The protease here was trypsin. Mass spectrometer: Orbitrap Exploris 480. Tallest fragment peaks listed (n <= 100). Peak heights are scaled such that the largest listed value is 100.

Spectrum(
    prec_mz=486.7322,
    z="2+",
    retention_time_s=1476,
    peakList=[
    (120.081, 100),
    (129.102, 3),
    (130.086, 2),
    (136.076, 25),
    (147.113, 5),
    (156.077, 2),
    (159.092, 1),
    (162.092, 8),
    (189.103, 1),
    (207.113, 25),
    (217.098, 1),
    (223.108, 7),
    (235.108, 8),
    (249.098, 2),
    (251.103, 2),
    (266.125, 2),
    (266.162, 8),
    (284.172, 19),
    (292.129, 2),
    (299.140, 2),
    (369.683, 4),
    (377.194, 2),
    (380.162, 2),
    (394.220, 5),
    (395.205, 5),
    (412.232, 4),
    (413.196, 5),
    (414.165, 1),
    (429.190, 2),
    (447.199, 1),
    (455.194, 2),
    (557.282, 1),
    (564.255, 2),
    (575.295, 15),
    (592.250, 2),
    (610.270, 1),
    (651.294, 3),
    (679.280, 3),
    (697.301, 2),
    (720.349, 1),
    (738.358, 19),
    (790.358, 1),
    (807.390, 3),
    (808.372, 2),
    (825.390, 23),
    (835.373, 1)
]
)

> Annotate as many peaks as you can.
120.08 = immonium F | 136.08 = immonium Y | 207.11 = a2 | 825.39 = y6 | 284.17 = y2 | 738.36 = y5 | 575.30 = y4 | 266.16 = y2-18 | 235.11 = b2 | 223.11 = int(SY-28) | 413.20 = y6^2 | 395.21 = y3-17 | 147.11 = y1 | 394.22 = y3-18 | 369.68 = y5^2 | 412.23 = y3 | 129.10 = y1-18 | 429.19 = int(YQH) | 292.13 = int(YQ) | 130.09 = y1-17 | 592.25 = int(YYQH) | 380.16 = b3-18 | 251.10 = int(SY) | 455.19 = int(YYQ) | 266.13 = int(QH) | 217.10 = b2-18 | 414.17 = int(SYY) | 557.28 = y4-18

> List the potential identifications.
FSYYQHK
Certainty: 0.99